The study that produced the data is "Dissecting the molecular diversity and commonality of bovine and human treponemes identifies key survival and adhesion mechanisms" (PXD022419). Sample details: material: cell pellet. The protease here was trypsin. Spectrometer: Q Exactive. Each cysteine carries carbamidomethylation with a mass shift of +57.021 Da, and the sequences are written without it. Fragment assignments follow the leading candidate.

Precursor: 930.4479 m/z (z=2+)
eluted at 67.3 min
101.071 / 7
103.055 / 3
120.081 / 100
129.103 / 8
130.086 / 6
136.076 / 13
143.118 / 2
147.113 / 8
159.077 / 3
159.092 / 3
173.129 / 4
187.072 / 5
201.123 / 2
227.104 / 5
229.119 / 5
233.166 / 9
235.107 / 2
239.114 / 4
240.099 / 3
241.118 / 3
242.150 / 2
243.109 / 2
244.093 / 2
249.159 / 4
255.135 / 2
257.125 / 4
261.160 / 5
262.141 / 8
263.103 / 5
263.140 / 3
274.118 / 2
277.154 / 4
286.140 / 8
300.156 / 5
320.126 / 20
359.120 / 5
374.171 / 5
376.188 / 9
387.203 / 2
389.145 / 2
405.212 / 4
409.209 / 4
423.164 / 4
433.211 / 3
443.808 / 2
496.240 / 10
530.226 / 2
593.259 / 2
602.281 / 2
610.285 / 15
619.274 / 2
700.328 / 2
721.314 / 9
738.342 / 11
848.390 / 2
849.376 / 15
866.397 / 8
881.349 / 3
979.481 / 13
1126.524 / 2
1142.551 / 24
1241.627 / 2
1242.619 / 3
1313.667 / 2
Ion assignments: y1 +K (147.113); y2 +D (262.141); y3 +F (409.209); y4 +S (496.240); y5 +N (610.285); y6 +Q (738.342); y7 +Q (866.397); y8 +L (979.481); y9 +Y (1142.551); y10 +V (1241.627); b3 +GDF (320.126); b4 +L (433.211); b6 +DA (619.274); y1-18 (129.103); y1-17 (130.086); y5-17 (593.259); y6-17 (721.314); y7-18 (848.390); y7-17 (849.376); b5-18 (530.226); b7-18 (700.328); a4 (405.212); int. DA-28 (159.077); int. DA (187.072); int. LD-28 (201.123); int. LD (229.119); int. FL-28 (233.166); int. SF (235.107); int. LQ (242.150); int. QN (243.109); int. YL-28 (249.159); int. QQ (257.125); int. FL (261.160); int. DF (263.103); int. VY (263.140); int. YL (277.154); int. DAV (286.140); int. LDA (300.156); int. DFL (376.188); imm Q (101.071); imm F (120.081); imm Y (136.076)
Hits:
  GDFLDAVYLQQNSFDK: 0.99
Modified residues: none | Formula: C84H122N20O28 | Precursor error: +4.0 ppm | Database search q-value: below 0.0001 | Order taken from the database: G1-F3, D5-A6